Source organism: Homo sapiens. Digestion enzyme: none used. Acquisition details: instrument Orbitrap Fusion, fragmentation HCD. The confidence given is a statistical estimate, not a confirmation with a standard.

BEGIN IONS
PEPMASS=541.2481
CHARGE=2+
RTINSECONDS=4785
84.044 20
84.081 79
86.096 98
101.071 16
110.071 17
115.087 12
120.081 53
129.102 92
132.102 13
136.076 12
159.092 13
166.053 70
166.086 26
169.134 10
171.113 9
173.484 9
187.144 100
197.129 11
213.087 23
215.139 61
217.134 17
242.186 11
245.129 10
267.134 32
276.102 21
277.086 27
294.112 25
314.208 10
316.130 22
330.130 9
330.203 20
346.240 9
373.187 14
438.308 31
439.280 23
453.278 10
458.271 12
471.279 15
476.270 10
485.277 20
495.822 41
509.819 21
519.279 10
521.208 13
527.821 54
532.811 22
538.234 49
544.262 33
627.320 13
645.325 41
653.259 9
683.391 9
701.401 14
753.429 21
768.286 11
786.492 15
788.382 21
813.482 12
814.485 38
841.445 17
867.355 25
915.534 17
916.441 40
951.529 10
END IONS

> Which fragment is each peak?
mz,ion
187.14,a2
86.10,immonium L/I
166.05,y1
215.14,b2
120.08,immonium F
538.23,y4
916.44,b8
544.26,b5
277.09,y2-NH3
294.11,y2
867.36,y7
276.10,y2-H2O
788.38,b7
84.04,immonium Q-NH3
101.07,immonium Q
373.19,PFQ internal
521.21,y4-NH3
197.13,b2-H2O
768.29,y6
314.21,b3
330.13,VDD internal
653.26,y5

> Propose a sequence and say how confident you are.
  TLVDDPFQM[Oxidation]	0.99

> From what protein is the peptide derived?
Splicing factor C9orf78 (C9orf78, Q9NZ63), residues 63 to 71.

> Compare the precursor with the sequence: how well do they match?
Against the calculated m/z of 541.2472, the error is +1.7 ppm.